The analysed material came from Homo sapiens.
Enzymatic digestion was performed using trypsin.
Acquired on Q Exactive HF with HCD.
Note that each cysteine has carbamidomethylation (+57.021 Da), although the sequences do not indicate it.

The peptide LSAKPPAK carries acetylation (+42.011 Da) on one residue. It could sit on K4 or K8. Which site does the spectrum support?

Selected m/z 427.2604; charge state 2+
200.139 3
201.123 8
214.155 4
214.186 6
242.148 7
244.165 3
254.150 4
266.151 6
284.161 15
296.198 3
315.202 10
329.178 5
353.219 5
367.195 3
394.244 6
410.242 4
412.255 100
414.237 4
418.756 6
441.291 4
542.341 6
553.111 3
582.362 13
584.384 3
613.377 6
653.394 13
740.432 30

K4 accounts for y(3) at 315.202 and y(4) at 412.255, which K8 cannot do. The modification sits at K4, so the peptide is LSAK[Acetyl]PPAK.

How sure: high
Identified fragments:
- 412.255: y(4)
- 740.432: y(7)
- 582.362: y(5)
- 653.394: y(6)
- 315.202: y(3)
- 201.123: b(2)
- 242.148: int(AK[Acetyl])
- 266.151: int(PPA)
- 394.244: y(4)-H2O
- 254.150: b(3)-H2O
- 214.155: int(AK[Acetyl]-CO)
- 244.165: a(3)
- 200.139: y(2)-H2O